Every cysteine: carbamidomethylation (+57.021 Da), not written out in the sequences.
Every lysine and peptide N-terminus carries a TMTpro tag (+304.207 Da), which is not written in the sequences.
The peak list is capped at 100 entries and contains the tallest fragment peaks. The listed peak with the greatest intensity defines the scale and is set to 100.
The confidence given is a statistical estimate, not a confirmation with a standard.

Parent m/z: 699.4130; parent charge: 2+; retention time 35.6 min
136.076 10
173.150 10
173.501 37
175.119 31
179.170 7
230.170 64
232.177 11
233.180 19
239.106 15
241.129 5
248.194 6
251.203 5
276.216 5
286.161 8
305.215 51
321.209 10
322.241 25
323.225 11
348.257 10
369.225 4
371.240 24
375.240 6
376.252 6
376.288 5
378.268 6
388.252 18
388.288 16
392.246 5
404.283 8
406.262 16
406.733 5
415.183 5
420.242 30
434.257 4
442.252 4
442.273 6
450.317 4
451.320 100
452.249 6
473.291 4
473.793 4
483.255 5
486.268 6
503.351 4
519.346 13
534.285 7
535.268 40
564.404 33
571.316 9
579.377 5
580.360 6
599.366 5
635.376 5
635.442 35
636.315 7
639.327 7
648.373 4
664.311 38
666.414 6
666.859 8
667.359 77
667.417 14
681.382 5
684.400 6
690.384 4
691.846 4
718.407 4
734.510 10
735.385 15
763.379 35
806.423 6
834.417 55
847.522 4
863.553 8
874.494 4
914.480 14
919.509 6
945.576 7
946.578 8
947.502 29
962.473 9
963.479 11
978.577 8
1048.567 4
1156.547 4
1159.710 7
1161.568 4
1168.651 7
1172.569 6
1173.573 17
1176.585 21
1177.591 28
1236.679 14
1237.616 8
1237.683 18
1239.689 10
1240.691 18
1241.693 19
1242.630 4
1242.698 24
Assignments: 451.320 y1, 564.404 y2, 635.442 y3, 734.510 y4, 863.553 y5, 978.577 y6, 420.242 b1, 535.268 b2, 664.311 b3, 763.379 b4, 834.417 b5, 947.502 b6, 392.246 a1, 636.315 a3, 735.385 a4, 806.423 a5, 919.509 a6, 415.183 internal-DEVA, 305.215 intact tag
Top hit: DDEVAIK 98%
Monoisotopic mass: 1396.8059 Da; Matched intensity: 36%; Source protein: NFX1-type zinc finger-containing protein 1 (Znfx1, Q7TP99); Taxon: Rattus norvegicus; Observed mass: 1396.811 Da; Order taken from the database: none

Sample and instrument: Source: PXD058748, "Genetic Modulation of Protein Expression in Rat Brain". Sample organism: Rattus norvegicus. Experimental condition: material: whole brain. Proteolytic enzyme: trypsin. How were the spectra acquired? On Orbitrap Fusion, using HCD.